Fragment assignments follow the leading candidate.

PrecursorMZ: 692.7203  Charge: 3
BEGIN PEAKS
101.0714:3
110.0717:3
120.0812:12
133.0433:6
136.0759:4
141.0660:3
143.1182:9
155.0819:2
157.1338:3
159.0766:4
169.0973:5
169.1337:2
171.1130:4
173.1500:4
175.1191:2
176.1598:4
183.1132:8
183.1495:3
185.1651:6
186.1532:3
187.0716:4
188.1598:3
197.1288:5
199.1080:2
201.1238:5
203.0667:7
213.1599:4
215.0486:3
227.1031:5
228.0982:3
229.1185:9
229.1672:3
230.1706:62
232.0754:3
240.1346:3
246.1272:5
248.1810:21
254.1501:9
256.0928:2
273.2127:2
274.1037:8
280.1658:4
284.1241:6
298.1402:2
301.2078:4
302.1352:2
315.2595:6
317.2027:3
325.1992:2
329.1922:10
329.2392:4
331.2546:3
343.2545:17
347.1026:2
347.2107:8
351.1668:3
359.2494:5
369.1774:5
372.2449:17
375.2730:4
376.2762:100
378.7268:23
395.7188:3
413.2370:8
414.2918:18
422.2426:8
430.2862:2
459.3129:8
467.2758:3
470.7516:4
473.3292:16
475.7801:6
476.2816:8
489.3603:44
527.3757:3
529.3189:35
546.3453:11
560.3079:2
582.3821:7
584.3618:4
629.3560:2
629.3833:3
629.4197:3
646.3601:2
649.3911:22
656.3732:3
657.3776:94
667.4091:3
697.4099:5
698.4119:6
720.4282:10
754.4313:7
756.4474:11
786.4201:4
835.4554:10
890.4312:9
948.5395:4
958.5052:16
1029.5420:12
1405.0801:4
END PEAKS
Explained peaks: y1 (376.2762) | y2 (489.3603) | y3 (649.3911) | y3 2+ (325.1992) | y4 (720.4282) | y5 (835.4554) | y6 (948.5395) | b1 (343.2545) | b2 (414.2918) | b3 (529.3189) | b4 (657.3776) | b5 (756.4474) | b7 (958.5052) | b8 (1029.5420) | y1-NH3 (359.2494) | a1 (315.2595) | a4 (629.3833) | int AV-CO (143.1182) | int AD-CO (159.0766) | int AV (171.1130) | int VL-CO (185.1651) | int AD (187.0716) | int LD-CO (201.1238) | int SD (203.0667) | int VL (213.1599) | int LD (229.1185) | int AC(cam) (232.0754) | int SDA-H2O (256.0928) | int SDA (274.1037) | int VSD-H2O (284.1241) | int VSD (302.1352) | int DAC(cam) (347.1026) | Imm-Q (101.0714) | Imm-C(cam) (133.0433) | whole tag (230.1706)
Ranking:
  (tmt)-LADQVSDAVLDAC(cam)LK(tmt)	secure, 99%
Chemical formula: C84[13C]8H156N20[15N]2O29S; Precursor error: +2.5 ppm; Share of listed intensity explained: 61%; Backbone bonds with an ion: 13 of 14; Precursor neutral mass: 2075.139 Da; Stretches of unproven order: S6-D7

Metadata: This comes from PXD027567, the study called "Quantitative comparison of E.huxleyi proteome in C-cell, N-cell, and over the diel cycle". Species: Emiliania huxleyi. The digest was prepared with trypsin. Instrument used: Q Exactive HF. Fragmentation used: HCD.